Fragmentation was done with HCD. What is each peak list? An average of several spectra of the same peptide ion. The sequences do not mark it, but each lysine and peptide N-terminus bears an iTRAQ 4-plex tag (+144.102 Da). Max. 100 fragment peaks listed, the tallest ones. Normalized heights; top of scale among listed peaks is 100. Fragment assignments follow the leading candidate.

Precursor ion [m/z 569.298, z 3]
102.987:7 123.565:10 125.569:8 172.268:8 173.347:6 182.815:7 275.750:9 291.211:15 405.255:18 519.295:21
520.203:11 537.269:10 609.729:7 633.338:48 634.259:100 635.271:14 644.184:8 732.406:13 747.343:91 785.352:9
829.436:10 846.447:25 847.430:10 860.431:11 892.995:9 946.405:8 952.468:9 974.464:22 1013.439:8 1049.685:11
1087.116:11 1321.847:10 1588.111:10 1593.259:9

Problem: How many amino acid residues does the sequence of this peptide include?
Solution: It contains 12 residues.

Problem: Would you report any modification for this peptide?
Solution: No, nothing to report.

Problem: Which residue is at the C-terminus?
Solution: K, that is, lysine.

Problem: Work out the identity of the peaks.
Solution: y1 +K at 291.211, y2 +N at 405.255, y3 +N at 519.295, y4 +N at 633.338, y5 +V at 732.406, y6 +N at 846.447, b4 at 634.259, b5 +I at 747.343, b6 +L at 860.431, b7 +N at 974.464, b4 isotope at 635.271

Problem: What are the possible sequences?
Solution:
- EDMNILNVNNNK: 99%